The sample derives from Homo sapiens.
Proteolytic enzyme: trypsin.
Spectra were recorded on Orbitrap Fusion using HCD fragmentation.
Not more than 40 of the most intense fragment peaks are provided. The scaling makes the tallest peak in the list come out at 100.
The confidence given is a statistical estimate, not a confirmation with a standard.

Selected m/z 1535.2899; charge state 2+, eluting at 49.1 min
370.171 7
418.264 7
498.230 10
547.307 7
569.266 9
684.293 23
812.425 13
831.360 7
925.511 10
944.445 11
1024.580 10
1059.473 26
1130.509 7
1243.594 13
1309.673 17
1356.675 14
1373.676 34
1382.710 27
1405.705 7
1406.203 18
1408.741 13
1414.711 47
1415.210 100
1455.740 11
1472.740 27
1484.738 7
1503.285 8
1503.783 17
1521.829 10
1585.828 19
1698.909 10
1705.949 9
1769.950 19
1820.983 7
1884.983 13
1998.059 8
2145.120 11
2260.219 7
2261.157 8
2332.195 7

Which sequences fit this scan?
1) IQPGSQQADFLDALIVSM[Oxidation]DVIQHETIGK 0.99

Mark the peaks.
int QPGS (370.171), y4 (418.264), int PGSQQ (498.230), y5 (547.307), int PGSQQA (569.266), y7 (812.425), y8 (925.511), y9 (1024.580), y12-CH4SO (1309.673), y12 (1373.676), y26-CH4SO²⁺ (1382.710), y26-H2O²⁺ (1405.705), y26-NH3²⁺ (1406.203), y13-CH4SO (1408.741), y26²⁺ (1414.711), y26²⁺+i (1415.210), y13 (1472.740), b14 (1484.738), precursor-CH4SO²⁺ (1503.285), precursor-CH4SO²⁺+i (1503.783), y14-CH4SO (1521.829), y14 (1585.828), y15 (1698.909), y16-CH4SO (1705.949), y16 (1769.950), y17-CH4SO (1820.983), y17 (1884.983), y18 (1998.059), y19 (2145.120)

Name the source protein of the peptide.
X-ray repair cross-complementing protein 5 (XRCC5, P13010), residues 98 to 125.

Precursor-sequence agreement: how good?
With a calculated m/z of 1535.2817, the error comes to +5.3 ppm.

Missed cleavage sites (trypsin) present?
None present.